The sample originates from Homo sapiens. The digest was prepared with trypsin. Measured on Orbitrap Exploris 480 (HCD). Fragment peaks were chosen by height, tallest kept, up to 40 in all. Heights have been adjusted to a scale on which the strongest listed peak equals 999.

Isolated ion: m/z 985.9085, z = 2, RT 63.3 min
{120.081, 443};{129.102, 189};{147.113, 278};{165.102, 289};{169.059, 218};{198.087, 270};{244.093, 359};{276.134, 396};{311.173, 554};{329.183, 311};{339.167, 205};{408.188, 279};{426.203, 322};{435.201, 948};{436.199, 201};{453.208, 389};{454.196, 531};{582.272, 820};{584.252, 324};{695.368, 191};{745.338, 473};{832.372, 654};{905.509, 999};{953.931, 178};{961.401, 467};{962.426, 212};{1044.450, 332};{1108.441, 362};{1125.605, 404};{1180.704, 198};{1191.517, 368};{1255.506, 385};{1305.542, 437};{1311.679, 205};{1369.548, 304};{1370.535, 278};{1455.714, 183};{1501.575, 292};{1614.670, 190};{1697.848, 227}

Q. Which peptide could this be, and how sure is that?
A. EGGLNMNFM(ox)ESYFC(cam)QK (almost certain, 99%)

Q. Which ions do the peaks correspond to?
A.
147.113	y1 +K
435.201	y3 +C(cam)Q
582.272	y4 +F
745.338	y5 +Y
832.372	y6 +S
961.401	y7 +E
1108.441	y8 +M(ox)
1255.506	y9 +F
1369.548	y10 +N
1614.670	y12 +NM
244.093	b3 +EGG
129.102	y1-H2O
1044.450	y8-CH4SO
1191.517	y9-CH4SO
169.059	b2-H2O
339.167	b4-H2O
453.208	b5-H2O
454.196	b5-NH3
584.252	b6-H2O
120.081	immonium F

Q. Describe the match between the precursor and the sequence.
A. theoretical_mz=985.9077; error=+0.8 ppm.

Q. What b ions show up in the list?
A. b3.

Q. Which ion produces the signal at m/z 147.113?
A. The identity of the m/z 147.113 peak is y1: the last residue (K), charge 1+.

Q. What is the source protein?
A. Desmoglein-1 (DSG1, Q02413), residues 686 to 701.